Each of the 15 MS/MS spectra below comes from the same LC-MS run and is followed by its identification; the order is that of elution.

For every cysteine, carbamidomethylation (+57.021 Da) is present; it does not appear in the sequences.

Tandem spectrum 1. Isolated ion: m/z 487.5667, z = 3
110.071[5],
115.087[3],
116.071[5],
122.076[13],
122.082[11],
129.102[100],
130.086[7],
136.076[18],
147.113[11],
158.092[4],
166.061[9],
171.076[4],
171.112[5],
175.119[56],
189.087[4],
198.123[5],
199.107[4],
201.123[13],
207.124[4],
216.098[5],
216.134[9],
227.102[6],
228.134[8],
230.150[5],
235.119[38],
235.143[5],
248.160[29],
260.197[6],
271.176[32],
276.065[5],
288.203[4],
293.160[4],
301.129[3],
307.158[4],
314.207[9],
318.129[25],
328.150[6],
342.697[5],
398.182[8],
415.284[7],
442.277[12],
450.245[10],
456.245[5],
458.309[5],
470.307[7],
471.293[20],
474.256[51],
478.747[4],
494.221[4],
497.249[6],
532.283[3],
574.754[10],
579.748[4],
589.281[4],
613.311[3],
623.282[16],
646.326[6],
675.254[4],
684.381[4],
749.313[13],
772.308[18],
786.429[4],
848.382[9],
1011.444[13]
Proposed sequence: SKPHYVCDPETK
Chance of being right: 99%
Error: +1.2 ppm; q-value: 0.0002; Residues whose order the peaks leave open: S1-K2, P9-E10
Assignments: 110.071 is H immonium | 116.071 is y2-NH3^2 | 129.102 is y1-H2O | 130.086 is y1-NH3 | 136.076 is Y immonium | 147.113 is y1 | 198.123 is b2-H2O | 199.107 is b2-NH3 | 216.134 is b2 | 230.150 is y2-H2O | 248.160 is y2 | 307.158 is b5^2 | 328.150 is int PET | 398.182 is int PHY | 450.245 is b4 | 456.245 is y4-H2O | 474.256 is y4 | 494.221 is b8^2 | 497.249 is int PHYV | 574.754 is y9^2 | 589.281 is y5 | 613.311 is b5 | 623.282 is y10^2 | 749.313 is y6 | 772.308 is int PHYVCD | 848.382 is y7 | 1011.444 is y8

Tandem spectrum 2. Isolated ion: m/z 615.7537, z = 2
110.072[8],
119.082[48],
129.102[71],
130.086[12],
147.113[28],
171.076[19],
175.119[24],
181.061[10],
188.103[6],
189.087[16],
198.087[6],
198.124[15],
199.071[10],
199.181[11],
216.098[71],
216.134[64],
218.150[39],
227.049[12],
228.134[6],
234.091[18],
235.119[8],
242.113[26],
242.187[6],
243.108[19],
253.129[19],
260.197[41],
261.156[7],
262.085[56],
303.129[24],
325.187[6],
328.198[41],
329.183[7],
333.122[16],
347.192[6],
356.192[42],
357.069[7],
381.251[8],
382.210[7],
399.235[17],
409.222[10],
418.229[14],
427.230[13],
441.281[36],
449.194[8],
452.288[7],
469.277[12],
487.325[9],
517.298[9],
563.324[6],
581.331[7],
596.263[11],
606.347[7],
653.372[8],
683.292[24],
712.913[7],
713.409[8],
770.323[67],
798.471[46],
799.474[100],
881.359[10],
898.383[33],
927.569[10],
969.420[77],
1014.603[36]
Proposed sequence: TCAQSSFCNR
Chance of being right: 99%
Error: +0.9 ppm; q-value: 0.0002; Residues whose order the peaks leave open: T1-C2, C8-N9
Assignments: 175.119 is y1 | 234.091 is a2 | 262.085 is b2 | 333.122 is b3 | 449.194 is y3 | 596.263 is y4 | 683.292 is y5 | 770.323 is y6 | 881.359 is y7-NH3 | 898.383 is y7 | 969.420 is y8
Likely interfering peptide: SQSKPAIVAEAK/2 at m/z 614.85, with 147.113 is y1 | 216.098 is b2 | 218.150 is y2 | 303.129 is b3 | 347.192 is y3 | 418.229 is y4 | 517.298 is y5 | 798.471 is y8

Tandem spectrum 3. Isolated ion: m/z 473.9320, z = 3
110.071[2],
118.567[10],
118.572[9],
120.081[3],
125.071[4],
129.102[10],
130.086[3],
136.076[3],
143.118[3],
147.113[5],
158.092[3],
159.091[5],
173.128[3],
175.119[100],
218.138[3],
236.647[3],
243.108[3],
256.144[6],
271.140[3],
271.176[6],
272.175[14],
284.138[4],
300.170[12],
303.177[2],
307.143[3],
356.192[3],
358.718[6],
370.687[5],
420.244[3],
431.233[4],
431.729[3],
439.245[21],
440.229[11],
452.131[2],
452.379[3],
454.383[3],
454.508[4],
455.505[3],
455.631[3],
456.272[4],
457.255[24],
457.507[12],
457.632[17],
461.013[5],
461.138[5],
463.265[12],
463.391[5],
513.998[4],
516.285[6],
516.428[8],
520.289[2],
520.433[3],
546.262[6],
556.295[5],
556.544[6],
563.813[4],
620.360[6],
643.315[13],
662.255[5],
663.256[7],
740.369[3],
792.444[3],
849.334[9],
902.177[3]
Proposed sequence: AK[+114.0429]SVQTASLATTK
Chance of being right: 90%
Error: +0.9 ppm; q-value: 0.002; Residues whose order the peaks leave open: A1-Q5, T6-A7, S8-L9, A10-T12
Assignments: 129.102 is y1-H2O | 130.086 is y1-NH3 | 147.113 is y1 | 356.192 is b6-H2O^2 | 420.244 is y4 | 620.360 is y6 | 792.444 is y8

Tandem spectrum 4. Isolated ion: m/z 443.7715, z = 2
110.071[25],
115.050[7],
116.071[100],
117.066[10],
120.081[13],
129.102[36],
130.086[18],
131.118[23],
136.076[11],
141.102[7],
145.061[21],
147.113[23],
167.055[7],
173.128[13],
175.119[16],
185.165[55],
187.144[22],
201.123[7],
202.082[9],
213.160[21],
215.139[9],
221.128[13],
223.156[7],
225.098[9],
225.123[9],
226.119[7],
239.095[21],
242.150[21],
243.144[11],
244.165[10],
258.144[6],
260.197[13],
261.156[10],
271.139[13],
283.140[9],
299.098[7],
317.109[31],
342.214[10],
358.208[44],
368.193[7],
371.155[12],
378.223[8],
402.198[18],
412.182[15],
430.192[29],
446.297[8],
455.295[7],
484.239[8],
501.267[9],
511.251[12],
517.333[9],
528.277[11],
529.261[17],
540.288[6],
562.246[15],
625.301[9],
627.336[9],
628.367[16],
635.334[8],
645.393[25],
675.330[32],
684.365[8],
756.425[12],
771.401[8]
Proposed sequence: LQQASVLK
Chance of being right: 99%
Error: +0.1 ppm; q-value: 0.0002; Residues whose order the peaks leave open: L1-Q2
Assignments: 129.102 is y1-H2O | 130.086 is y1-NH3 | 147.113 is y1 | 215.139 is y4-NH3^2 | 225.123 is b2-NH3 | 242.150 is b2 | 258.144 is int ASV | 260.197 is y2 | 342.214 is a3 | 378.223 is y7-H2O^2 | 446.297 is y4 | 511.251 is b5-NH3 | 517.333 is y5 | 528.277 is b5 | 628.367 is y6-NH3 | 645.393 is y6 | 756.425 is y7-NH3

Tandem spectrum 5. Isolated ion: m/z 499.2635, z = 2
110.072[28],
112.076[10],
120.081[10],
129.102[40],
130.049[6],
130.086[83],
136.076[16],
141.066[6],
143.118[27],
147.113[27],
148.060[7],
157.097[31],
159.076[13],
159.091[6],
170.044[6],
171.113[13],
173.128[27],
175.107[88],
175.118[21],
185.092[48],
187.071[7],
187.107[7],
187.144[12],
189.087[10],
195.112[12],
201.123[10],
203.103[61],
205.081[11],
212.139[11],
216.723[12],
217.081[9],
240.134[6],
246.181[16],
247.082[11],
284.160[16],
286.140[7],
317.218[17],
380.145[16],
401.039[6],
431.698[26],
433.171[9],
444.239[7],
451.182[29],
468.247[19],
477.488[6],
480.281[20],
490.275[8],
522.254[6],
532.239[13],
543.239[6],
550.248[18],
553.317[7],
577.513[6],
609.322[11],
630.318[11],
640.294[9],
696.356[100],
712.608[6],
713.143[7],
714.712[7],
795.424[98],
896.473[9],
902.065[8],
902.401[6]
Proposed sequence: TTVSEYAVK
Chance of being right: 99%
Error: -0.3 ppm; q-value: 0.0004; Residues whose order the peaks leave open: none
Assignments: 129.102 is y1-H2O | 130.086 is y1-NH3 | 136.076 is Y immonium | 143.118 is int AV-CO | 147.113 is y1 | 171.113 is int AV | 173.128 is int TV-CO | 175.107 is a2 | 185.092 is b2-H2O | 187.107 is int VS | 189.087 is int SE-CO | 201.123 is int TV | 203.103 is b2 | 217.081 is int SE | 246.181 is y2 | 284.160 is b3-H2O | 317.218 is y3 | 380.145 is int SEY | 451.182 is int SEYA | 480.281 is y4 | 609.322 is y5 | 696.356 is y6 | 795.424 is y7 | 896.473 is y8

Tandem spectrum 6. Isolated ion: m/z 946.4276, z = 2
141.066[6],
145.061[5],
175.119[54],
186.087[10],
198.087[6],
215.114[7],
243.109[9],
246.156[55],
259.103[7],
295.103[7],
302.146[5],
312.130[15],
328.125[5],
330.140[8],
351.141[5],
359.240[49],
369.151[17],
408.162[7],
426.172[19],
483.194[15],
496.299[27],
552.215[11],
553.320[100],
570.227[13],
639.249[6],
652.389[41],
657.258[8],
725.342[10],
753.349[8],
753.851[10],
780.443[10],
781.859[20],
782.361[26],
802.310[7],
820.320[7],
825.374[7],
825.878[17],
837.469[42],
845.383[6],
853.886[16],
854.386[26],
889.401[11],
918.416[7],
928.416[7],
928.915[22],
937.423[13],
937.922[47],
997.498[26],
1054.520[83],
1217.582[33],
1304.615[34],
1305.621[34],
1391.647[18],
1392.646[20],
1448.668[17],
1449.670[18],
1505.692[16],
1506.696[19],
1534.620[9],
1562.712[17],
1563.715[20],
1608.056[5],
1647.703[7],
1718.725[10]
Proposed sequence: GGAGSGGYPGNSRGGYHNAR
Chance of being right: 90%
Error: -3.3 ppm; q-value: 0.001; Residues whose order the peaks leave open: Y8-N18
Assignments: 175.119 is y1 | 186.087 is b3 | 215.114 is a4 | 243.109 is b4 | 246.156 is y2 | 259.103 is int GNS | 302.146 is a5 | 312.130 is b5-H2O | 330.140 is b5 | 369.151 is b6-H2O | 426.172 is b7-H2O | 753.349 is y14^2 | 753.851 is y14^2 iso1 | 781.859 is y15^2 | 782.361 is y15^2 iso1 | 825.374 is y16^2 | 845.383 is y17-NH3^2 | 853.886 is y17^2 | 854.386 is y17^2 iso1 | 889.401 is y18^2 | 937.423 is prec-H2O^2 | 937.922 is prec-NH3^2 | 1448.668 is y13 | 1449.670 is y13 iso1 | 1505.692 is y14 | 1506.696 is y14 iso1 | 1562.712 is y15 | 1563.715 is y15 iso1

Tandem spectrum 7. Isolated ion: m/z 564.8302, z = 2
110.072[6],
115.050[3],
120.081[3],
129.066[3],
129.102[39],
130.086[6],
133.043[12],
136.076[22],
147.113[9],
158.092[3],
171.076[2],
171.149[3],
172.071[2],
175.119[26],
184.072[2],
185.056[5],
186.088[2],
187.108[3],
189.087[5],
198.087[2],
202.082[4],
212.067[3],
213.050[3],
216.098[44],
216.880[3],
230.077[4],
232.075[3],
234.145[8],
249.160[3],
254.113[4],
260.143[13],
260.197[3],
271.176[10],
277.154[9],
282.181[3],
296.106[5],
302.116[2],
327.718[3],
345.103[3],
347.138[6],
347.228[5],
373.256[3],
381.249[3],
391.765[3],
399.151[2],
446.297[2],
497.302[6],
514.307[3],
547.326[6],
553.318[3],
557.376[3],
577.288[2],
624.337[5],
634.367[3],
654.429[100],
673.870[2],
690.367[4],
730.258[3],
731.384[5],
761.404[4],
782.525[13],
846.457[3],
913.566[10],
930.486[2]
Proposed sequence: TNMKPAIVVR
Chance of being right: 99%
Error: -2.3 ppm; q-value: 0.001; Residues whose order the peaks leave open: A6-I7
Assignments: 158.092 is y1-NH3 | 175.119 is y1 | 198.087 is b2-H2O | 216.098 is b2 | 260.143 is int MK | 282.181 is int PAI | 327.718 is y6^2 | 347.138 is b3 | 373.256 is y3 | 381.249 is int PAIV | 391.765 is y7^2 | 514.307 is y9^2 | 557.376 is y5 | 654.429 is y6 | 782.525 is y7 | 913.566 is y8

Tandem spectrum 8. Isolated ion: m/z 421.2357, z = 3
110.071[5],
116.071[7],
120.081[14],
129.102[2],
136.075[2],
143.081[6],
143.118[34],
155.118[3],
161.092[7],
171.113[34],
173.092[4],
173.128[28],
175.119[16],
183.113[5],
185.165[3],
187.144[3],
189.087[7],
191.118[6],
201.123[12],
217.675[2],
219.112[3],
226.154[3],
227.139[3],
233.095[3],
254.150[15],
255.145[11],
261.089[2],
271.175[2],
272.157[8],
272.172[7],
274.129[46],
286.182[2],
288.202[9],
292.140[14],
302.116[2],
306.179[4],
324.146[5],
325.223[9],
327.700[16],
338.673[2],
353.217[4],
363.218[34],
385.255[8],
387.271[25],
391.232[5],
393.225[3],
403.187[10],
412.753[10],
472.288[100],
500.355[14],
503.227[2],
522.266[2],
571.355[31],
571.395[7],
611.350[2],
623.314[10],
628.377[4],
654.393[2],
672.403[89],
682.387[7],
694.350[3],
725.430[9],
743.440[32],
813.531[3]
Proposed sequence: STMEK[+114.0429]AIVIR
Chance of being right: 90%
Error: -0.6 ppm; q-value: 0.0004; Residues whose order the peaks leave open: S1-T2, M3-E4
Assignments: 161.092 is a2 | 175.119 is y1 | 189.087 is b2 | 271.175 is y2-NH3 | 288.202 is y2 | 302.116 is b3-H2O | 387.271 is y3 | 500.355 is y4 | 571.395 is y5 | 813.531 is y6

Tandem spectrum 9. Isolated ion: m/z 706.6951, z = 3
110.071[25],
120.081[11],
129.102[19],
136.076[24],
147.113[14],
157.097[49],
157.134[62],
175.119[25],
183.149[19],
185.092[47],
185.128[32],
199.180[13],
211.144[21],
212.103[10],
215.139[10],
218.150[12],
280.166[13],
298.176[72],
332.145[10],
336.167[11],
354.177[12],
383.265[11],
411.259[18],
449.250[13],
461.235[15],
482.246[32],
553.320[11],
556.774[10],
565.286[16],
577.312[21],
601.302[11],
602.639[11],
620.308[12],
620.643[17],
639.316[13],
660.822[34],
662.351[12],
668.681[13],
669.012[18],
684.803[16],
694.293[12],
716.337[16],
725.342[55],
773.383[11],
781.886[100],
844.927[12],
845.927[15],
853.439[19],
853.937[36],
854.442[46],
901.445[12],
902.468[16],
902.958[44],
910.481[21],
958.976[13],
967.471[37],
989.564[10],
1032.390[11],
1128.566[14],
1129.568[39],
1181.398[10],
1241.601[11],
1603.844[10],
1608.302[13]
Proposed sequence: ALEK[+114.0429]LEIEDTSSDELRR
Chance of being right: 90%
Error: +1.6 ppm; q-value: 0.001; Residues whose order the peaks leave open: A1-L2, I7-D9, T10-R16
Assignments: 157.134 is a2 | 175.119 is y1 | 185.128 is b2 | 482.246 is y8^2 | 620.308 is b10-NH3^2 | 660.822 is y11^2 | 716.337 is y12-H2O^2 | 725.342 is y12^2 | 781.886 is y13^2 | 902.958 is y14^2 | 967.471 is y15^2
Likely interfering peptide: SPLLPTHLQPNQQTVDQAK/3 at m/z 705.71, with 147.113 is y1 | 185.092 is b2 | 218.150 is y2 | 298.176 is b3 | 411.259 is b4 | 461.235 is y4 | 1128.566 is y10

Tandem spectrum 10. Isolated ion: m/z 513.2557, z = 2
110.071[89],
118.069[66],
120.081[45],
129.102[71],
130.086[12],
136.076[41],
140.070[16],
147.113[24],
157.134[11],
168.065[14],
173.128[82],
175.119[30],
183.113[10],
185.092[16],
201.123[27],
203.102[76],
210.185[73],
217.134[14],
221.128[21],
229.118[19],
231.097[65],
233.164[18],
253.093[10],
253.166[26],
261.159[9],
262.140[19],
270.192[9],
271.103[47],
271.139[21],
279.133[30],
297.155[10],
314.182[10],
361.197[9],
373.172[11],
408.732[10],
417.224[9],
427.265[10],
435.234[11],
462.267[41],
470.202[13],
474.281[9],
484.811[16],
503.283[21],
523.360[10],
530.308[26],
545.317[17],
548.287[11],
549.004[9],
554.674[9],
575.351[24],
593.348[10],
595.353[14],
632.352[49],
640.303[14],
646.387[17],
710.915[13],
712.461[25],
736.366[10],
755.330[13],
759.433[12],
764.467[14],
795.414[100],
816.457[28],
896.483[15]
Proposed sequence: TEYSALWR
Chance of being right: 99%
Error: -0.9 ppm; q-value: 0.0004; Residues whose order the peaks leave open: T1-E2
Assignments: 136.076 is Y immonium | 175.119 is y1 | 203.102 is a2 | 231.097 is b2 | 361.197 is y2 | 474.281 is y3 | 545.317 is y4 | 632.352 is y5 | 795.414 is y6

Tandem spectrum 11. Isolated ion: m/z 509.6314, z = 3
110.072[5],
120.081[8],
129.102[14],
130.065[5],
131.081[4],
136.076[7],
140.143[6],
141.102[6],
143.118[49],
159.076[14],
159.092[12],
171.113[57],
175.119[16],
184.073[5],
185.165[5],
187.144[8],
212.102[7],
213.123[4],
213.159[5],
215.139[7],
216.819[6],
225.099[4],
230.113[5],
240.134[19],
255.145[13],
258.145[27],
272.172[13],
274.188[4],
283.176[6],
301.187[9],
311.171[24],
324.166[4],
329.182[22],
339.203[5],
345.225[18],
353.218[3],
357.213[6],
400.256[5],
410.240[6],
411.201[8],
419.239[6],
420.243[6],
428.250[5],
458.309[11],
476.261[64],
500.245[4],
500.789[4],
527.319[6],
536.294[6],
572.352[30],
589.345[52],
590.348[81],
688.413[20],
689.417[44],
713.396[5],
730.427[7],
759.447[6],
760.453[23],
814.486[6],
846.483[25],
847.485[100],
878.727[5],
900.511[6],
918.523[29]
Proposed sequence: KLDVAWK[+114.0429]NLAVR
Chance of being right: 90%
Error: -0.3 ppm; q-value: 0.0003; Residues whose order the peaks leave open: K1-D3, V4-A5
Assignments: 159.092 is W immonium | 175.119 is y1 | 274.188 is y2 | 339.203 is b3-H2O | 345.225 is y3 | 357.213 is b3 | 458.309 is y4 | 500.789 is y7^2 | 527.319 is b5 | 572.352 is y5 | 713.396 is b6 | 814.486 is y6
Likely interfering peptide: VASAVLGFPR/2 at m/z 508.80, with 171.113 is b2 | 258.145 is b3 | 272.172 is y2 | 329.182 is b4 | 419.239 is y3 | 428.250 is b5 | 476.261 is y4 | 589.345 is y5 | 688.413 is y6 | 759.447 is y7 | 846.483 is y8

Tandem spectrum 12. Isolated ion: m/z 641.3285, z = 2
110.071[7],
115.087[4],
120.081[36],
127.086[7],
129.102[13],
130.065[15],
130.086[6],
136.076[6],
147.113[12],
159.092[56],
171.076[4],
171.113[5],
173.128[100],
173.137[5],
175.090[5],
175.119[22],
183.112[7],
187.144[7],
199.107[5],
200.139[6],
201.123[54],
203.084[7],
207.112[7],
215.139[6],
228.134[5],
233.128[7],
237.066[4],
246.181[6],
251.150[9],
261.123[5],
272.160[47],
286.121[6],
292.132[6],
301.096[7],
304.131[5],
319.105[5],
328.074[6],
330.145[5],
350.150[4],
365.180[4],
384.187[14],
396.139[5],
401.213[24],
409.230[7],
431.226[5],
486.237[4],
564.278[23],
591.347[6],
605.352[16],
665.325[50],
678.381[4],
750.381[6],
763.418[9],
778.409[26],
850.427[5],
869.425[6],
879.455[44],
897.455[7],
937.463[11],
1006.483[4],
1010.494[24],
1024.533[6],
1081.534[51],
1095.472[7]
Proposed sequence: SIAMTLTYPER
Chance of being right: 99%
Error: -0.8 ppm; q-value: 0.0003; Residues whose order the peaks leave open: S1-I2, P9-E10
Assignments: 136.076 is Y immonium | 173.128 is a2 | 175.090 is int AM-CO | 175.119 is y1 | 183.112 is b2-H2O | 187.144 is int TL-CO | 201.123 is b2 | 203.084 is int AM | 215.139 is int TL | 233.128 is int YP-CO | 261.123 is int YP | 272.160 is b3 | 286.121 is int AMT-H2O | 304.131 is int AMT | 384.187 is y3-NH3 | 401.213 is y3 | 431.226 is y7-H2O^2 | 486.237 is b5-H2O | 564.278 is y4 | 665.325 is y5 | 778.409 is y6 | 879.455 is y7 | 1010.494 is y8 | 1081.534 is y9

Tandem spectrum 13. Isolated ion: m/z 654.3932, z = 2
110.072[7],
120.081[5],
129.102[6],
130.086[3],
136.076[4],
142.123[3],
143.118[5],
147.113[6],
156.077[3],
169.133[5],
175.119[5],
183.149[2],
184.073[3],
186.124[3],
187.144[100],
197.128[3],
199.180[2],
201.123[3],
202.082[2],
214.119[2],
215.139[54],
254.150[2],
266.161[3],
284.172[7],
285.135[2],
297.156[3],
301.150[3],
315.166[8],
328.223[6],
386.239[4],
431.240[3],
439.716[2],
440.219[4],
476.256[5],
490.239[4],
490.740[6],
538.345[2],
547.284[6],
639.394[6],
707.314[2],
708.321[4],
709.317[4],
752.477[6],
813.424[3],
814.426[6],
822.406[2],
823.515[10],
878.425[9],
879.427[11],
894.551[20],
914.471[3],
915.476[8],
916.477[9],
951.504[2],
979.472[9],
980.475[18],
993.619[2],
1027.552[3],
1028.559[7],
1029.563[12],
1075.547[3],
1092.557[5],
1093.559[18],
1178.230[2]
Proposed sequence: LSNVAAITHIIR
Chance of being right: 90%
Error: -0.2 ppm; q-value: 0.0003; Residues whose order the peaks leave open: L1-S2, H9-I11
Assignments: 110.072 is H immonium | 175.119 is y1 | 201.123 is b2 | 297.156 is b3-H2O | 315.166 is b3 | 538.345 is y4 | 639.394 is y5 | 752.477 is y6 | 823.515 is y7 | 894.551 is y8 | 993.619 is y9

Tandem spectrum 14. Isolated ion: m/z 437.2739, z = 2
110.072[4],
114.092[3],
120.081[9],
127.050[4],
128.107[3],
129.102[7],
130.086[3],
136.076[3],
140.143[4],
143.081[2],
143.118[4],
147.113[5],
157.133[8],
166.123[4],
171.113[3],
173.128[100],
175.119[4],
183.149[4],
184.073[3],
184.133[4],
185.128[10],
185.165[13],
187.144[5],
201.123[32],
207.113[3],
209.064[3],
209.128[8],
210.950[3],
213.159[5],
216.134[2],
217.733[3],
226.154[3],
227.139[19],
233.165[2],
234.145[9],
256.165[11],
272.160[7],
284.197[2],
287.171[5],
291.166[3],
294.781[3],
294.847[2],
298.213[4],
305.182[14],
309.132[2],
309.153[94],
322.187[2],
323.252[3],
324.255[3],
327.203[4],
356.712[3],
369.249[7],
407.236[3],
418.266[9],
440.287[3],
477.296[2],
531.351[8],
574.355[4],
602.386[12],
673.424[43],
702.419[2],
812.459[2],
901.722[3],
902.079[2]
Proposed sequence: SLAALLASK
Chance of being right: 99%
Error: +0.1 ppm; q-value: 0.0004; Residues whose order the peaks leave open: S1-L2
Assignments: 129.102 is y1-H2O | 130.086 is y1-NH3 | 143.081 is int AA | 147.113 is y1 | 157.133 is int LA-CO | 173.128 is a2 | 185.128 is int LA | 201.123 is b2 | 216.134 is y2-H2O | 234.145 is y2 | 256.165 is int LAA | 272.160 is b3 | 287.171 is y3-H2O | 298.213 is int ALL | 305.182 is y3 | 369.249 is int LAAL | 418.266 is y4 | 531.351 is y5 | 602.386 is y6 | 673.424 is y7

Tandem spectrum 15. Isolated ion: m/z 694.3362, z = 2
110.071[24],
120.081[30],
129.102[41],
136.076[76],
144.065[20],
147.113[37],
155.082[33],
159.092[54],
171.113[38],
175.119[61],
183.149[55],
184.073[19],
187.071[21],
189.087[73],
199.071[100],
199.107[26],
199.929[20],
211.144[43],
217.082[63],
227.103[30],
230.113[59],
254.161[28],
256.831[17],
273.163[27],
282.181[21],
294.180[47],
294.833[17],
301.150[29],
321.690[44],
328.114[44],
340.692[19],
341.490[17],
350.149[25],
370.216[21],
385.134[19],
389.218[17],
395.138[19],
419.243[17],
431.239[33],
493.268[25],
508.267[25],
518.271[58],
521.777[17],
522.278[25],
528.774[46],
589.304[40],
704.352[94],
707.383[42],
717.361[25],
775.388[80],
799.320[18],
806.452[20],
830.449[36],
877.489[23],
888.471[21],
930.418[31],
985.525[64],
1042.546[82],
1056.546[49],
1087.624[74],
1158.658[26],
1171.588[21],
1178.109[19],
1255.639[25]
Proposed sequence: DTEGPLAWSHFK
Chance of being right: 99%
Error: +0.7 ppm; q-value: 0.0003; Residues whose order the peaks leave open: D1-T2
Assignments: 110.071 is H immonium | 120.081 is F immonium | 129.102 is y1-H2O | 147.113 is y1 | 155.082 is int GP | 159.092 is W immonium | 183.149 is int PL-CO | 187.071 is int EG | 189.087 is a2 | 199.071 is b2-H2O | 211.144 is int PL | 217.082 is b2 | 282.181 is int PLA | 294.180 is y2 | 328.114 is b3-H2O | 385.134 is b4-H2O | 431.239 is y3 | 493.268 is y8^2 | 518.271 is y4 | 521.777 is y9^2 | 704.352 is y5 | 775.388 is y6 | 888.471 is y7 | 985.525 is y8 | 1042.546 is y9 | 1171.588 is y10

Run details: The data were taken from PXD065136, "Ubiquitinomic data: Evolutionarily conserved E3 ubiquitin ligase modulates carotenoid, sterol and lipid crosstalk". Species sampled: Phaffia rhodozyma. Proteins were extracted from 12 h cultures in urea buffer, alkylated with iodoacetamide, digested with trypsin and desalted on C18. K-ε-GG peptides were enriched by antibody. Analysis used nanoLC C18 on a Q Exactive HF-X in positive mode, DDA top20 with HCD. The sample: strain: CBS 6938; material: cells; time: 12 h culture; extract: K-ε-GG ubiquitin remnant peptide enrichment. Digestion: trypsin. Mass spectrometer Q Exactive HF-X, fragmentation HCD.